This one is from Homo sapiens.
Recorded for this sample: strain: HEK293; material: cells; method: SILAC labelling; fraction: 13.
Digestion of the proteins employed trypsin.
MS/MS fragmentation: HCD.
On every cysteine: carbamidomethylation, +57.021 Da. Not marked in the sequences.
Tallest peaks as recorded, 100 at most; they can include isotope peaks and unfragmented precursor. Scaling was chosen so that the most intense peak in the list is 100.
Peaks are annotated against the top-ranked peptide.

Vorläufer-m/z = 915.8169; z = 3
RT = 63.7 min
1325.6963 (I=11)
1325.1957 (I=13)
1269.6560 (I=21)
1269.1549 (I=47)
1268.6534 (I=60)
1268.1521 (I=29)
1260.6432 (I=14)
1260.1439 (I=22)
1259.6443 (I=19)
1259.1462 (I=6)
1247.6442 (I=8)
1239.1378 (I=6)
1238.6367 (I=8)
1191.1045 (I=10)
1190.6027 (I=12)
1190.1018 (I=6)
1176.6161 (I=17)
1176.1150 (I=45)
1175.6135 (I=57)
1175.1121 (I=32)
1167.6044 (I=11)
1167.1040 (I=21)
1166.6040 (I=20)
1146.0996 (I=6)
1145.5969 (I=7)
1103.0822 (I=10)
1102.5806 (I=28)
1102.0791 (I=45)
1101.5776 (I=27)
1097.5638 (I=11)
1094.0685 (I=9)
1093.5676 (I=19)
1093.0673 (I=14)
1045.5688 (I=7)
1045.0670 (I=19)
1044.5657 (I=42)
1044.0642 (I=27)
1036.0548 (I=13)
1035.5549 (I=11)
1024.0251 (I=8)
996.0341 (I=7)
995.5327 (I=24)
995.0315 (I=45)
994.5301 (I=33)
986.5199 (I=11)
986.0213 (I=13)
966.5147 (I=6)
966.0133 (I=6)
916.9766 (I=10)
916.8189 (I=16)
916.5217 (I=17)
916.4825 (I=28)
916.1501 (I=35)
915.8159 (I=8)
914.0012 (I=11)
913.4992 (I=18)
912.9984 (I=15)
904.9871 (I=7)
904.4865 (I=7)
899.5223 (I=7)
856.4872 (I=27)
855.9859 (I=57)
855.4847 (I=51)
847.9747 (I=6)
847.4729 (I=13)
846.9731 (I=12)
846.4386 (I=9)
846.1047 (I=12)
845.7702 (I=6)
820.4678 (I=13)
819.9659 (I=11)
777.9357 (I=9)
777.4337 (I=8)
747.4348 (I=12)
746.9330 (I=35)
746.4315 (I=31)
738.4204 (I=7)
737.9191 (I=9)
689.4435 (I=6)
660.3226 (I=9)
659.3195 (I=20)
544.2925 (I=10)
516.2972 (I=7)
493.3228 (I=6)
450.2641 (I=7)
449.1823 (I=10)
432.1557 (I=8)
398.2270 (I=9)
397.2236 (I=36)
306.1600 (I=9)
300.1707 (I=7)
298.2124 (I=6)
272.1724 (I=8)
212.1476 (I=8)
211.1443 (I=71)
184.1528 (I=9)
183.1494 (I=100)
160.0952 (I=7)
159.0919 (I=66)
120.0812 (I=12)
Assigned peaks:
120.0812 immonium F
159.0919 immonium W
160.0952 immonium W iso1
183.1494 a(2)
184.1528 a(2) iso1
211.1443 b(2)
212.1476 b(2) iso1
272.1724 y(2)
300.1707 internal LW
397.2236 b(3)
398.2270 b(3) iso1
449.1823 internal WFD
450.2641 y(7)++
516.2972 a(4)
544.2925 b(4)
659.3195 b(5)
660.3226 b(5) iso1
737.9191 y(12)-NH3++
738.4204 y(12)-NH3++ iso1
746.4315 y(12)++
746.9330 y(12)++ iso1
747.4348 y(12)++ iso2
819.9659 y(13)++
820.4678 y(13)++ iso1
845.7702 y(20)+++
846.1047 y(20)+++ iso1
846.4386 y(20)+++ iso2
846.9731 y(14)-NH3++
847.4729 y(14)-NH3++ iso1
847.9747 y(14)-NH3++ iso2
855.4847 y(14)++
855.9859 y(14)++ iso1
856.4872 y(14)++ iso2
899.5223 y(7)
904.4865 y(15)-NH3++
904.9871 y(15)-NH3++ iso1
912.9984 y(15)++
913.4992 y(15)++ iso1
914.0012 y(15)++ iso2
915.8159 precursor+++
986.0213 y(16)-NH3++
986.5199 y(16)-NH3++ iso1
994.5301 y(16)++
995.0315 y(16)++ iso1
995.5327 y(16)++ iso2
996.0341 y(16)++ iso3
1035.5549 y(17)-NH3++
1036.0548 y(17)-NH3++ iso1
1044.0642 y(17)++
1044.5657 y(17)++ iso1
1045.0670 y(17)++ iso2
1045.5688 y(17)++ iso3
1093.0673 y(18)-NH3++
1093.5676 y(18)-NH3++ iso1
1094.0685 y(18)-NH3++ iso2
1101.5776 y(18)++
1102.0791 y(18)++ iso1
1102.5806 y(18)++ iso2
1103.0822 y(18)++ iso3
1166.6040 y(19)-NH3++
1167.1040 y(19)-NH3++ iso1
1167.6044 y(19)-NH3++ iso2
1175.1121 y(19)++
1175.6135 y(19)++ iso1
1176.1150 y(19)++ iso2
1176.6161 y(19)++ iso3
1259.1462 y(20)-H2O++
1259.6443 y(20)-NH3++
1260.1439 y(20)-NH3++ iso1
1260.6432 y(20)-NH3++ iso2
1268.1521 y(20)++
1268.6534 y(20)++ iso1
1269.1549 y(20)++ iso2
1269.6560 y(20)++ iso3
Likeliest peptide: PLWFDVYDAFPPLREPVFQRPR [0.99]
PTMs: none; Theoretical neutral mass: 2744.4227 Da; Precursor mass error: +2.2 ppm; Intensity explained: 85%; Bond coverage: 11 of 21; Protein: Small ribosomal subunit protein mS23 (MRPS23, Q9Y3D9); Residues: 29-50; Taxon: Homo sapiens